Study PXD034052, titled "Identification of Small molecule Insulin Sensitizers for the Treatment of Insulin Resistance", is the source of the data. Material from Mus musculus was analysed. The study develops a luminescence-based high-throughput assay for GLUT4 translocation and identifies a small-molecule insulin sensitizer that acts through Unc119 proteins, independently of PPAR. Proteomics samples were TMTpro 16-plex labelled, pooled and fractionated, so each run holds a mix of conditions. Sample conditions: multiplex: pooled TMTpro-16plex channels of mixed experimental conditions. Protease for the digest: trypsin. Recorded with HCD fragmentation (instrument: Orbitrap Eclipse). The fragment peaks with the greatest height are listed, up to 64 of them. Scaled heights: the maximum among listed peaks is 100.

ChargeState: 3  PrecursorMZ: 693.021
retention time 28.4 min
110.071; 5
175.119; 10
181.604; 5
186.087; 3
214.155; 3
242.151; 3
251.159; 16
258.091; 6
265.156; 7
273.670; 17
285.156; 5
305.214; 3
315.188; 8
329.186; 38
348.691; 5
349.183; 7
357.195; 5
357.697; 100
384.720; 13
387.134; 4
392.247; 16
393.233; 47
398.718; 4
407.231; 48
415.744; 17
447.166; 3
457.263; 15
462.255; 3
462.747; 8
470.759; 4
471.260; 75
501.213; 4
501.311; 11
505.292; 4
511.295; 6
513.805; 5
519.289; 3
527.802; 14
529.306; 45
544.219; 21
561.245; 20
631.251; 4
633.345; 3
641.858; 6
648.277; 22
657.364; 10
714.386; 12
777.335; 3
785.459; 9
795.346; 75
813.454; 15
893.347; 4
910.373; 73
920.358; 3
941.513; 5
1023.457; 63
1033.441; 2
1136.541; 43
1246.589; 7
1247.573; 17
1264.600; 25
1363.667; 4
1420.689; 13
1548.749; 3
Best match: (tmtpro)-SHQGVQLIDFSPC(cam)ER
How sure: 99%
Modifications: a TMTpro tag on the N-terminus and carbamidomethylation on C13 | Molecular formula: C83[13C]7H142N24[15N]2O28S | Monoisotopic mass: 2076.0383 Da | Intensity explained: 84% | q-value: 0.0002 | Taxon: Mus musculus | Neutral mass: 2076.041 Da | Cleavage: one end was not made by the enzyme
Matched peaks: [(175.119, "y1"), (561.245, "y4"), (648.277, "y5"), (795.346, "y6"), (910.373, "y7"), (1023.457, "y8"), (1136.541, "y9"), (1264.600, "y10"), (1363.667, "y11"), (1420.689, "y12"), (1548.749, "y13"), (392.247, "b1"), (529.306, "b2"), (265.156, "b2(2+)"), (657.364, "b3"), (329.186, "b3(2+)"), (714.386, "b4"), (357.697, "b4(2+)"), (813.454, "b5"), (407.231, "b5(2+)"), (941.513, "b6"), (471.260, "b6(2+)"), (527.802, "b7(2+)"), (641.858, "b9(2+)"), (447.166, "y3-NH3"), (544.219, "y4-NH3"), (631.251, "y5-NH3"), (777.335, "y6-H2O"), (893.347, "y7-NH3"), (1246.589, "y10-H2O"), (1247.573, "y10-NH3"), (511.295, "b2-H2O"), (348.691, "b4-H2O(2+)"), (349.183, "b4-NH3(2+)"), (398.718, "b5-NH3(2+)"), (462.255, "b6-H2O(2+)"), (462.747, "b6-NH3(2+)"), (519.289, "b7-NH3(2+)"), (633.345, "b9-NH3(2+)"), (501.311, "a2"), (785.459, "a5"), (186.087, "int QG"), (214.155, "int QL-CO"), (242.151, "int QL"), (258.091, "int PC(cam)"), (285.156, "int QGV"), (387.134, "int PC(cam)E"), (110.071, "Imm-H"), (305.214, "whole tag")]